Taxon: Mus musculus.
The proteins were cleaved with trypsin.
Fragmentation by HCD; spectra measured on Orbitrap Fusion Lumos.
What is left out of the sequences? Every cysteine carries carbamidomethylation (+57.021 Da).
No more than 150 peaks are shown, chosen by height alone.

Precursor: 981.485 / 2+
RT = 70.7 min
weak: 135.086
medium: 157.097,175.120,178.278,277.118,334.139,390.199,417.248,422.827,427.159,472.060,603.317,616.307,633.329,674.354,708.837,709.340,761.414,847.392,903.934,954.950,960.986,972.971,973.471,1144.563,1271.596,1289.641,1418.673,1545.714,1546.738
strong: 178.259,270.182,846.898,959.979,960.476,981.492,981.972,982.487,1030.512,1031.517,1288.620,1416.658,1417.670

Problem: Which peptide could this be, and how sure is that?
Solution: [Carbamyl]-LLFEGAGSNPGDKTLEDR [highly likely]

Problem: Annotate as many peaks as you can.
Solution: 175.120 [y1+] | 633.329 [y5+] | 761.414 [y6+] | 1030.512 [y9+] | 1144.563 [y10+] | 616.307 [y11++] | 1288.620 [y12+] | 1416.658 [y14+] | 708.837 [y14++] | 1545.714 [y15+] | 846.898 [y16++] | 157.097 [b1+] | 270.182 [b2+] | 417.248 [b3+] | 603.317 [b5+] | 674.354 [b6+] | 1271.596 [y12-NH3+] | 972.971 [p-NH3++] | 277.118 [internal-FE] | 334.139 [internal-FEG] | 709.340 [y14++ 13C] | 847.392 [y16++ 13C] | 973.471 [p-NH3++ 13C] | 1031.517 [y9+ 13C] | 1417.670 [y14+ 13C] | 1418.673 [y14+ 13C2]

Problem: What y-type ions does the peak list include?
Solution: y1, y5, y6, y9, y10, y11, y12, y14, y15 and y16.